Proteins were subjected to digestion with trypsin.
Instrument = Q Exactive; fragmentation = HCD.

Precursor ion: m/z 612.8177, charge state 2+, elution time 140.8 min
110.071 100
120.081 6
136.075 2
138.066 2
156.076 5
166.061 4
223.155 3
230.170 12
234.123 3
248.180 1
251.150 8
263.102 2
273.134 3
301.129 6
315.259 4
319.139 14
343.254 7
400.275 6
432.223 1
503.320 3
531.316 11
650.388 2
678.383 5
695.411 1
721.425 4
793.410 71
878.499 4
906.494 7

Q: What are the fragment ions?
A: 110.071 is immonium H, 120.081 is immonium F, 136.075 is immonium Y, 223.155 is internal LH-CO, 230.170 is intact tag, 251.150 is internal LH, 263.102 is internal FD, 301.129 is y2-H2O, 315.259 is a1, 319.139 is y2, 343.254 is b1, 400.275 is b2, 432.223 is y3, 503.320 is a3, 531.316 is b3, 650.388 is a4, 678.383 is b4, 793.410 is b5, 878.499 is a6, 906.494 is b6

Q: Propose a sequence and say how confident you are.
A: [TMT6plex]-LGMFDLHY
Estimated confidence: confident